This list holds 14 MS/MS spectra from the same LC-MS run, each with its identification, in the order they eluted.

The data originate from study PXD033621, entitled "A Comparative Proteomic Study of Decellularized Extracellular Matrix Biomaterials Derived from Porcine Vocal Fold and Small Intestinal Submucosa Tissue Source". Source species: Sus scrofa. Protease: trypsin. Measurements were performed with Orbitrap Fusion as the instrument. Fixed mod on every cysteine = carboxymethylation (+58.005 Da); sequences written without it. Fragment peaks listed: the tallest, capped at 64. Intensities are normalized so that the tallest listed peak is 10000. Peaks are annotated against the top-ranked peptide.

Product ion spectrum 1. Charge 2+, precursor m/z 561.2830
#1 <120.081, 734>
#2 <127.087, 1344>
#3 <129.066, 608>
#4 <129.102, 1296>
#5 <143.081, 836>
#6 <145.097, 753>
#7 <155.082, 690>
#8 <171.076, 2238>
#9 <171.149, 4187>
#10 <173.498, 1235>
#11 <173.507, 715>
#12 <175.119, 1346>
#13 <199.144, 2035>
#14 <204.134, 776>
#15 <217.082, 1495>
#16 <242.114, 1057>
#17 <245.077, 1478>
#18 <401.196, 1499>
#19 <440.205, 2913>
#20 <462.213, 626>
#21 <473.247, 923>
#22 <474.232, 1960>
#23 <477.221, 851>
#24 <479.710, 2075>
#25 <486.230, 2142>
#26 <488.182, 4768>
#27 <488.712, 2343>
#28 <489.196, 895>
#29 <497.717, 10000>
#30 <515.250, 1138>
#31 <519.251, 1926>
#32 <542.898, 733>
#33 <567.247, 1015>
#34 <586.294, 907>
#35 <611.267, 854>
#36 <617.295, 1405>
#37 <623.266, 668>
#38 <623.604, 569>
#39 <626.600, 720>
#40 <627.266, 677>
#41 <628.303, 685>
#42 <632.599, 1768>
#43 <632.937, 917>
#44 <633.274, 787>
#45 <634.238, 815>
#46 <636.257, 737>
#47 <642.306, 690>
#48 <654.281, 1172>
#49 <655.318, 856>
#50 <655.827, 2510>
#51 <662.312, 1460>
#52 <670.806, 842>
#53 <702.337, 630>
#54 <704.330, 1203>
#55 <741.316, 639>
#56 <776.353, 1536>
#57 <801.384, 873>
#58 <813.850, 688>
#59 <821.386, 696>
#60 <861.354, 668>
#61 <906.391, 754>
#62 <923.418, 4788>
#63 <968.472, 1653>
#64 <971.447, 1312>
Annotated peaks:
  120.081 immonium F
  129.102 y1-H2O
  171.149 a2
  199.144 b2
  204.134 y2
  462.213 y8++
  662.312 y6
  776.353 y7
  906.391 y8-NH3
  923.418 y8
ID: VVFNSQQDGK, probability 90%

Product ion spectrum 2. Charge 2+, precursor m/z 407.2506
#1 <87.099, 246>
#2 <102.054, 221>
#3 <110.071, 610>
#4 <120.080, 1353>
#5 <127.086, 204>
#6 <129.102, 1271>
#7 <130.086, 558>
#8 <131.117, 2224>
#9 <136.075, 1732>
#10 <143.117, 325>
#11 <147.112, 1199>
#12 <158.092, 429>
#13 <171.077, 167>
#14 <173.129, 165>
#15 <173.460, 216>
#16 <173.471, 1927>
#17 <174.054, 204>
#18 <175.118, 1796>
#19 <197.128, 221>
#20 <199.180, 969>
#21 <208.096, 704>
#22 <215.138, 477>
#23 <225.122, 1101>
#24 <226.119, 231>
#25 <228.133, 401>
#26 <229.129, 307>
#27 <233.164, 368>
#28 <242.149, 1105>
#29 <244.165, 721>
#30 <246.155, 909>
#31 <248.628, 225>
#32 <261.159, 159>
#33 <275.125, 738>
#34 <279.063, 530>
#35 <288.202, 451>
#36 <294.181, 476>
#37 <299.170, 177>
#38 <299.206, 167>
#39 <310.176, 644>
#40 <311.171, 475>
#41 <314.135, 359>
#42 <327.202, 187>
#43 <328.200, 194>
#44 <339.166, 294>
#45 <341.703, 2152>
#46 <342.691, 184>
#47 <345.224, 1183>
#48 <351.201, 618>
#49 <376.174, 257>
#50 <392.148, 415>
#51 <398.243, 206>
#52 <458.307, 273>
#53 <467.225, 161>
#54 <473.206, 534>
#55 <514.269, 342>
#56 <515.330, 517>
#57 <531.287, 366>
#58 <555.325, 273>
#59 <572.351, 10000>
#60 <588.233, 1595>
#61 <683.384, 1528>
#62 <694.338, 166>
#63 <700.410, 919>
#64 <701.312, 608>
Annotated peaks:
  158.092 y1-NH3
  175.118 y1
  225.122 b2-NH3
  228.133 int. GGL
  229.129 y2-NH3
  242.149 b2
  246.155 y2
  299.170 b3
  327.202 int. GGLV
  328.200 y3-NH3
  339.166 b4-NH3
  345.224 y3
  398.243 parent-H2O++
  458.307 y4
  515.330 y5
  555.325 y6-NH3
  572.351 y6
  683.384 y7-NH3
  700.410 y7
ID: LQGGLVAR, probability 99%

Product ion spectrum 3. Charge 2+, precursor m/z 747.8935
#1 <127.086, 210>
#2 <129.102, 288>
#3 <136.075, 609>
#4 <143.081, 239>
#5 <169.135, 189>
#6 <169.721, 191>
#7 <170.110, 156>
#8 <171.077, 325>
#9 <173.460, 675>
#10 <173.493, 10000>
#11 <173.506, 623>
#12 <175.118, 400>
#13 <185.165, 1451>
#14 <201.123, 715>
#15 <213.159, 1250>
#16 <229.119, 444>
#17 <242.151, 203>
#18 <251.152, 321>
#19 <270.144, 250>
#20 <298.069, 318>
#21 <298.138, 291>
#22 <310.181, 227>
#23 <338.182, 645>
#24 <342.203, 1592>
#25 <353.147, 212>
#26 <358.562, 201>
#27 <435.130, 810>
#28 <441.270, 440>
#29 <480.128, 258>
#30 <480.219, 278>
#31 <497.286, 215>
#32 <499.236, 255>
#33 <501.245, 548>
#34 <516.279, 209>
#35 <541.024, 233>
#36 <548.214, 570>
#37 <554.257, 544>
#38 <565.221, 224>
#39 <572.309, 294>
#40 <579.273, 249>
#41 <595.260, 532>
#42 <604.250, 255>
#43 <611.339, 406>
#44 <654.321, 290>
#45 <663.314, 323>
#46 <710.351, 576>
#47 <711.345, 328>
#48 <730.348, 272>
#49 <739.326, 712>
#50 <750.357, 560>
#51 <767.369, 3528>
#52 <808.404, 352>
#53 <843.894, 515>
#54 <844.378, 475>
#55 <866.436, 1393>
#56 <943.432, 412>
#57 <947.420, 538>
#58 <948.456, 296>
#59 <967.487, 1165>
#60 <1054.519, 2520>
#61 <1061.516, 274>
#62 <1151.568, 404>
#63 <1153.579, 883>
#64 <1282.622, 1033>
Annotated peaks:
  136.075 immonium Y
  175.118 y1
  185.165 a2
  213.159 b2
  342.203 b3
  441.270 b4
  554.257 y4
  611.339 b6-H2O
  710.351 y6
  767.369 y7
  866.436 y8
  967.487 y9
  1054.519 y10
  1153.579 y11
  1282.622 y12
ID: LVEVSTVGGVSYER, probability 98%

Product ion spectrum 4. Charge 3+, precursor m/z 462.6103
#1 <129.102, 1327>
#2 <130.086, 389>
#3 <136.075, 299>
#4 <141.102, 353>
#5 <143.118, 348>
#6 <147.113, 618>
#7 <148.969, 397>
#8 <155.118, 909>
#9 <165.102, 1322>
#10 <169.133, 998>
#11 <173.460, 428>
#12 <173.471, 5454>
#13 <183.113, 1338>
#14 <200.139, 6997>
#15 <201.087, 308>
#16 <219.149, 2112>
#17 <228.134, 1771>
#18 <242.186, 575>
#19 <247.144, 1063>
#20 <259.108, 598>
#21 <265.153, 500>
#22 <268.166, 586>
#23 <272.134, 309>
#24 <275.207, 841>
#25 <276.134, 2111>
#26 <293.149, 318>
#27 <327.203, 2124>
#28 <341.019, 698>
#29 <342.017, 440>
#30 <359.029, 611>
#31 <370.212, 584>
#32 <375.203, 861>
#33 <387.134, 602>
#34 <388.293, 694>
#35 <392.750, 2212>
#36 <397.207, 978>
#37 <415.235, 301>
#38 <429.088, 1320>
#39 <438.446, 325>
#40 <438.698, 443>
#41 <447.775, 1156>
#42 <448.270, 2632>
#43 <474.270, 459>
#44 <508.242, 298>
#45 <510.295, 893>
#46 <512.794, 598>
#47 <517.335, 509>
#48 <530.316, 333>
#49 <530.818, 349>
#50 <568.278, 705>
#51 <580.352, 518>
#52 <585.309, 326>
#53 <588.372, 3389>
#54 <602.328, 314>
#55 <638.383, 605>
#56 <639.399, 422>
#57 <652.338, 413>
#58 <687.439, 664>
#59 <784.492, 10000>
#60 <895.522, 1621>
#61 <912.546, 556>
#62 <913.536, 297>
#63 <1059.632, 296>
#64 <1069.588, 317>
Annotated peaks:
  129.102 y1-H2O
  130.086 y1-NH3
  147.113 y1
  200.139 a2
  201.087 int. AE
  219.149 int. VF-CO
  228.134 b2
  242.186 int. LK
  247.144 int. VF
  268.166 int. PVA
  275.207 y2
  276.134 int. FQ
  327.203 b3
  375.203 int. VFQ
  388.293 y3
  392.750 y7++
  397.207 int. PVAE
  447.775 y8-H2O++
  448.270 y8-NH3++
  474.270 b4
  510.295 int. PVAEL
  517.335 y4
  530.316 y9++
  530.818 y9++ isotope
  585.309 b5-NH3
  588.372 y5
  602.328 b5
  638.383 int. PVAELK
  687.439 y6
  784.492 y7
  895.522 y8-NH3
  912.546 y8
ID: NLVFQPVAELKK, probability 99%

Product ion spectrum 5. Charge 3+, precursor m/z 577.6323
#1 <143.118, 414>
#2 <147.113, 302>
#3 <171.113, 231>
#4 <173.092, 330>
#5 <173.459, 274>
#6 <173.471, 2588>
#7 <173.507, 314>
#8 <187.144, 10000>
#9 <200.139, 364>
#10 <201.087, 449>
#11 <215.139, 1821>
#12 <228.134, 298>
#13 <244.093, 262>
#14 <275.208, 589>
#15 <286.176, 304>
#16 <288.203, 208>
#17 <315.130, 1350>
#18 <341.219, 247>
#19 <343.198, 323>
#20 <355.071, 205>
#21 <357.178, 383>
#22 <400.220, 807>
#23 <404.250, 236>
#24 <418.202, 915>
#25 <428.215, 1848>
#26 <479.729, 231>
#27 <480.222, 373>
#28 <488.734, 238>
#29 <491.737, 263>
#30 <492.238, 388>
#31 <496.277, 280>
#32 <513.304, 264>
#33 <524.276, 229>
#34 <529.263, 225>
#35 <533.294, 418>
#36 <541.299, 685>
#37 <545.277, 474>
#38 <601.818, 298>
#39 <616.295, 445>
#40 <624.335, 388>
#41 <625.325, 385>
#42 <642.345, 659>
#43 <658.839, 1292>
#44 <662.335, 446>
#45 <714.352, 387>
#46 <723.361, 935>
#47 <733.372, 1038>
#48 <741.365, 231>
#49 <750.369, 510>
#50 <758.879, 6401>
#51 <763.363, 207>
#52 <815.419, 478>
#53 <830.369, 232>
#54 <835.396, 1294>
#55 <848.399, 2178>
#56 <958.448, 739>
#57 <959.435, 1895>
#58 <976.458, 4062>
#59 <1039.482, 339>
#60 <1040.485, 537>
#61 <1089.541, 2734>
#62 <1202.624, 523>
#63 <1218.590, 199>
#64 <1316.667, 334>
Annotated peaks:
  147.113 y1
  173.092 int. AE-CO
  187.144 a2
  200.139 int. NL-CO
  201.087 int. AE
  215.139 b2
  228.134 int. NL
  244.093 int. EN
  275.208 y2
  286.176 b3
  315.130 int. AEN
  341.219 int. NLI
  357.178 int. ENL
  404.250 y3
  428.215 int. LAEN
  479.729 y8-H2O++
  480.222 y8-NH3++
  488.734 y8++
  529.263 b5
  533.294 y4
  545.277 y9++
  601.818 y10++
  624.335 b6-H2O
  625.325 b6-NH3
  642.345 b6
  658.839 y11++
  662.335 y5
  714.352 y12-H2O++
  723.361 y12++
  733.372 y6
  750.369 y13-NH3++
  758.879 y13++
  815.419 y14++
  848.399 y7
  958.448 y8-H2O
  959.435 y8-NH3
  976.458 y8
  1089.541 y9
  1202.624 y10
  1316.667 y11
ID: TLAENLIQDAEEEKK, probability 99%

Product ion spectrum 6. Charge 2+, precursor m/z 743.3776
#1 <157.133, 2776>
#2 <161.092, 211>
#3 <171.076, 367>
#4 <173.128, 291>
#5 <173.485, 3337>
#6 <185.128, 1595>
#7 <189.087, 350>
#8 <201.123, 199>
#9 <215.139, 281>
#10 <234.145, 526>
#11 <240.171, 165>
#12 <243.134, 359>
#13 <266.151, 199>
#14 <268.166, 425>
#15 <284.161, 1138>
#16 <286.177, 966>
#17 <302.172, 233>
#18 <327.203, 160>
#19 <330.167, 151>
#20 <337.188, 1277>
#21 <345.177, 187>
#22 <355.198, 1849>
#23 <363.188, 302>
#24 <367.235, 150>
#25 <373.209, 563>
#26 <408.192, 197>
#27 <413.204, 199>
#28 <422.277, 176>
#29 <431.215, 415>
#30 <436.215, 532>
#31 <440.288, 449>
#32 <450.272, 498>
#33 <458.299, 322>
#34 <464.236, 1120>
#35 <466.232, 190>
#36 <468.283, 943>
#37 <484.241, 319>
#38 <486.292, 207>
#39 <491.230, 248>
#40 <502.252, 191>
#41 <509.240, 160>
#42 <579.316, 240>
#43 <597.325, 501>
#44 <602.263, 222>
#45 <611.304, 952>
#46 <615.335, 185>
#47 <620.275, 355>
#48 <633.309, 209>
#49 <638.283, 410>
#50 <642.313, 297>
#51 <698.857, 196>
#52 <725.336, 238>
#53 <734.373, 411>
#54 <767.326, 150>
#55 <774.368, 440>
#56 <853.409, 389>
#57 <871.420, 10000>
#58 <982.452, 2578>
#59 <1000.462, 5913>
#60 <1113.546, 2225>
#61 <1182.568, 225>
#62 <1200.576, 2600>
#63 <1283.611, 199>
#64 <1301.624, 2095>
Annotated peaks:
  157.133 a2
  161.092 int. TS-CO
  171.076 int. TS-H2O
  173.128 int. SI-CO
  185.128 b2
  189.087 int. TS
  201.123 int. SI
  215.139 int. LT
  234.145 y2
  243.134 int. IE
  268.166 b3-H2O
  284.161 int. LTS-H2O
  286.177 b3
  302.172 int. LTS
  330.167 int. SIE
  345.177 y3-H2O
  355.198 b4-H2O
  363.188 y3
  373.209 b4
  408.192 int. PYF
  431.215 int. TSIE
  436.215 y7++
  458.299 a5
  464.236 y4
  468.283 b5-H2O
  486.292 b5
  509.240 int. PYFT
  597.325 b6-H2O
  611.304 y5
  615.335 b6
  638.283 int. PYFTE
  642.313 y11-H2O++
  698.857 y12-H2O++
  734.373 parent-H2O++
  774.368 y6
  853.409 y7-H2O
  871.420 y7
  982.452 y8-H2O
  1000.462 y8
  1113.546 y9
  1182.568 y10-H2O
  1200.576 y10
  1283.611 y11-H2O
  1301.624 y11
ID: ALTSIEPYFTESK, probability 99%

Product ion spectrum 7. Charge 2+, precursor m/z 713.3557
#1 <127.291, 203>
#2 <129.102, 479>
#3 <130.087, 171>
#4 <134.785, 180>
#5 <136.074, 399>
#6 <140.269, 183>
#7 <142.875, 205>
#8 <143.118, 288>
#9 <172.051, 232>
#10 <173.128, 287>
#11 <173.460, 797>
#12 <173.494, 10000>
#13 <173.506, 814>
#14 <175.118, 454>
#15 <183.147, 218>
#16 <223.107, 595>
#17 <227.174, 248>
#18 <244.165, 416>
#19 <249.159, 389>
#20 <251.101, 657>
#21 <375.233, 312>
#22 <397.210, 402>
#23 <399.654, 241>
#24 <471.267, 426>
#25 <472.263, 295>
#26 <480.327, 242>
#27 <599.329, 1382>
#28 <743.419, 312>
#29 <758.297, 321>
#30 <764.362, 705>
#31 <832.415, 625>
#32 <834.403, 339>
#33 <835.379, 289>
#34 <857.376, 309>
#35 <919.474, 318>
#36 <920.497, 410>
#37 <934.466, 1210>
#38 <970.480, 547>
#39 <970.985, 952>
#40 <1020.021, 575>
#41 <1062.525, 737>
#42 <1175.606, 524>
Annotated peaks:
  136.074 immonium Y
  175.118 y1
  223.107 a2
  251.101 b2
  375.233 y3
  764.362 y6
  934.466 y8
  1062.525 y9
  1175.606 y10
ID: SYLQGLCVESLR, probability 99%

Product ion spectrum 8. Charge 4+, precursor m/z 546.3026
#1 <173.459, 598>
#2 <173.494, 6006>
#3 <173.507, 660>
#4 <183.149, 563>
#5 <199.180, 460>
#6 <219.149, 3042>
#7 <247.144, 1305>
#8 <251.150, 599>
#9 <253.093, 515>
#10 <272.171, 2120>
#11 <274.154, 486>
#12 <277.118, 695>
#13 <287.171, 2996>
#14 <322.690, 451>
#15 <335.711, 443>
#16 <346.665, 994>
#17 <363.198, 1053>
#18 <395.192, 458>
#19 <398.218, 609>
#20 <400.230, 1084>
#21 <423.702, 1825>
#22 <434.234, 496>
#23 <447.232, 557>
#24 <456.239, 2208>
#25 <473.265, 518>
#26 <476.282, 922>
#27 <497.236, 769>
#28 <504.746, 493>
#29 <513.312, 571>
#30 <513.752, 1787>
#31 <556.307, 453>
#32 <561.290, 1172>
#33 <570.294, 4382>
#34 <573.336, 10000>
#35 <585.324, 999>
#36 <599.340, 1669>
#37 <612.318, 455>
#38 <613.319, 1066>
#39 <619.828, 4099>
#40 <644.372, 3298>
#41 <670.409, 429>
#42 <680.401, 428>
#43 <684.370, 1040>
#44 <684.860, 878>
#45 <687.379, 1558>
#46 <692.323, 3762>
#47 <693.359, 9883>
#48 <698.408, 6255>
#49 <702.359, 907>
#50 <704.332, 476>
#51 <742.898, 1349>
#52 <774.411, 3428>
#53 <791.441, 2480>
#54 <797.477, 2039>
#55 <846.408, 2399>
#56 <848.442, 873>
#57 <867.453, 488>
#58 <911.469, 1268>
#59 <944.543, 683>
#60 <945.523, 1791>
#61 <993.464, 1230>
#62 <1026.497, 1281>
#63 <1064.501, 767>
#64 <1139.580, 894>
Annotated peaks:
  219.149 int. VF-CO
  247.144 int. VF
  253.093 int. DH
  272.171 y2
  400.230 y3
  447.232 y8-H2O++
  456.239 y8++
  504.746 y9-H2O++
  513.312 y4
  513.752 y9++
  561.290 y10-H2O++
  570.294 y10++
  599.340 b5
  619.828 y11++
  670.409 a6
  680.401 b6-H2O
  687.379 y6
  693.359 y12++
  698.408 b6
  742.898 y13++
  774.411 y7
  797.477 b7
  911.469 y8
  944.543 b8
  1026.497 y9
  1139.580 y10
ID: IKELDVVFVLDHSSSIQPR, probability 99%

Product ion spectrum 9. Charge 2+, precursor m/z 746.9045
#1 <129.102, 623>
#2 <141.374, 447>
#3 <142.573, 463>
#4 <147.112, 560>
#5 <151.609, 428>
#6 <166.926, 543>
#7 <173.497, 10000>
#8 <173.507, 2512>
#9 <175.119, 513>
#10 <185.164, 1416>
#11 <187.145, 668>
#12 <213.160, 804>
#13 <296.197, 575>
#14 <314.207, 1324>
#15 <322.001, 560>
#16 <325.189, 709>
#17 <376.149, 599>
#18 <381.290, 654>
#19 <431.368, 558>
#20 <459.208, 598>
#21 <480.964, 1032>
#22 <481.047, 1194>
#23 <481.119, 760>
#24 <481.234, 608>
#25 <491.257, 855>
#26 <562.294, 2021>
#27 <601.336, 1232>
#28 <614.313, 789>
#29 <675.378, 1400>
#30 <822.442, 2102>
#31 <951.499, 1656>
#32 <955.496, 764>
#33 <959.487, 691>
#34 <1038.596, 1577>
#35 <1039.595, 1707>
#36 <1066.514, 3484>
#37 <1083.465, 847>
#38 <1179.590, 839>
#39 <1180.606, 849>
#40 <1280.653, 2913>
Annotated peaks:
  175.119 y1
  185.164 a2
  213.160 b2
  296.197 b3-H2O
  314.207 b3
  459.208 int. TLDE
  491.257 y4
  562.294 y5
  675.378 y6
  822.442 y7
  1066.514 y9
  1179.590 y10
  1280.653 y11
ID: LVTLDEFLASTQR, probability 99%

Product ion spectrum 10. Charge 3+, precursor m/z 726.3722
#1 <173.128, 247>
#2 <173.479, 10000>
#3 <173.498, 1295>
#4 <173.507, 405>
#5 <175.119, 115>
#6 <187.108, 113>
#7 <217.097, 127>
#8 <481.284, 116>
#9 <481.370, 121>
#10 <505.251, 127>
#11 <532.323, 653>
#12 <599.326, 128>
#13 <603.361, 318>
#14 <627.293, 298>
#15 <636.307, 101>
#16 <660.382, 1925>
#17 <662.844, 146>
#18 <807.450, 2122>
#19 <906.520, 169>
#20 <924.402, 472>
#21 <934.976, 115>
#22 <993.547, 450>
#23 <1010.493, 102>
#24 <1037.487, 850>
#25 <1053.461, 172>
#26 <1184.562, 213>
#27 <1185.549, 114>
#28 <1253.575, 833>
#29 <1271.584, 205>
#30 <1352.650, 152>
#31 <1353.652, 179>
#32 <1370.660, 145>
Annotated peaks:
  173.128 a2
  175.119 y1
  187.108 int. SV
  532.323 y4
  603.361 y5
  627.293 b12-H2O++
  660.382 y6
  807.450 y7
  906.520 y8
  924.402 b9
  993.547 y9
  1037.487 b10
  1184.562 b11
  1253.575 b12-H2O
  1271.584 b12
  1352.650 b13-H2O
  1353.652 b13-H2O isotope
  1370.660 b13
ID: TVIGDHGDEIFSVFGAPFLR, probability 90%

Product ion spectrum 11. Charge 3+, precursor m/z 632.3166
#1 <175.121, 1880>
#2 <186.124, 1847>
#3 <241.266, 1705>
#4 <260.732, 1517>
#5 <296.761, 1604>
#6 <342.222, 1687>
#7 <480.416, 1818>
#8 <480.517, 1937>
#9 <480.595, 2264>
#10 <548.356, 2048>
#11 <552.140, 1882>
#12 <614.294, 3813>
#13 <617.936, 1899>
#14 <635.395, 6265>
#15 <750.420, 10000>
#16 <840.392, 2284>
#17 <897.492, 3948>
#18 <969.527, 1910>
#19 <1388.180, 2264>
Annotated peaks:
  175.121 y1
  548.356 y4
  614.294 b5
  635.395 y5
  750.420 y6
  897.492 y7
ID: LNWEAPSEAFDSFLLR, probability 90%

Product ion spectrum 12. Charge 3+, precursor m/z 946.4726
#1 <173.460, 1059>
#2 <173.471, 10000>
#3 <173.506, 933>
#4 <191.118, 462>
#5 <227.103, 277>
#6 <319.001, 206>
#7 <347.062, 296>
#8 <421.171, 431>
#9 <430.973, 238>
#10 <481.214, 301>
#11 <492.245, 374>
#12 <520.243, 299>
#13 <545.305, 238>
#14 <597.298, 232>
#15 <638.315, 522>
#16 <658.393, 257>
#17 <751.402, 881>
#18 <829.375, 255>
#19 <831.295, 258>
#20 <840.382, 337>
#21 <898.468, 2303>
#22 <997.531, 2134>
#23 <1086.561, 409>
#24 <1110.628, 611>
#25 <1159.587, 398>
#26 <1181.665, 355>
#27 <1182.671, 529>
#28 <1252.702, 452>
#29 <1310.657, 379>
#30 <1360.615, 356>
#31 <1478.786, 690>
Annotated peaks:
  191.118 a2
  421.171 b4
  492.245 a5
  520.243 b5
  638.315 y5
  751.402 y6
  898.468 y7
  997.531 y8
  1110.628 y9
  1159.587 y20++
  1181.665 y10
  1252.702 y11
  1478.786 y13
ID: FASDVFSTNFKDPEAAIVFINDYVK, probability 90%

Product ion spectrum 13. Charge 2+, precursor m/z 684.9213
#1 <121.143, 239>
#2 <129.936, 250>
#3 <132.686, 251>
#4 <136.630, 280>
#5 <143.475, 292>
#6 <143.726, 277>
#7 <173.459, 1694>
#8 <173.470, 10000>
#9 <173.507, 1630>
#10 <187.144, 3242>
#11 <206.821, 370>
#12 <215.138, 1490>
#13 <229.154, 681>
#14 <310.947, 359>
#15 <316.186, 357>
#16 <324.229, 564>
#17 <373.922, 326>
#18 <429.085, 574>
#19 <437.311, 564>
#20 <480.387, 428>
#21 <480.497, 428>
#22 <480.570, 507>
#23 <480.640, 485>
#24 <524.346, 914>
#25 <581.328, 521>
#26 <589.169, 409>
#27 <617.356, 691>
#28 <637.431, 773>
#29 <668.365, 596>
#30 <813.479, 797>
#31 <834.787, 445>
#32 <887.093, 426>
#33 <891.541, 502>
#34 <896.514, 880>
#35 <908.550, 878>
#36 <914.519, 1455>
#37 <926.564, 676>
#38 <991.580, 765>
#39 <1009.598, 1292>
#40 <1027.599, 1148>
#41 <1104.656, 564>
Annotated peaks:
  187.144 a2
  215.138 b2
  229.154 y2
  316.186 b3
  324.229 y3-H2O
  437.311 y4-H2O
  617.356 b6
  896.514 b9-H2O
  914.519 b9
  1009.598 b10-H2O
  1027.599 b10
ID: TITTTVSPLLLIP, probability 99%

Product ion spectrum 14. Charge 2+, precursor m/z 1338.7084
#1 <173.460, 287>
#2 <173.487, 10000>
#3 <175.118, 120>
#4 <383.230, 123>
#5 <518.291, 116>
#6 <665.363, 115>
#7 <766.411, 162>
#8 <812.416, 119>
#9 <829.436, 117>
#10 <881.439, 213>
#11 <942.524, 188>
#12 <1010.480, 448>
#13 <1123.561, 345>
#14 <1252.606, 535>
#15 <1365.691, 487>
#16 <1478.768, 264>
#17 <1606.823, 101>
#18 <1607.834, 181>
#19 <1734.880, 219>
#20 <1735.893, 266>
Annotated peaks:
  175.118 y1
  383.230 b4-H2O
  518.291 y4
  665.363 y5
  766.411 y6
  812.416 b8-NH3
  829.436 b8
  881.439 y7
  942.524 b9
  1010.480 y8
  1123.561 y9
  1252.606 y10
  1365.691 y11
  1478.768 y12
  1606.823 y13
  1607.834 y13 isotope
  1734.880 y14
  1735.893 y14 isotope
ID: VISTVTNNIQQIIEIEDTFETLR, probability 99%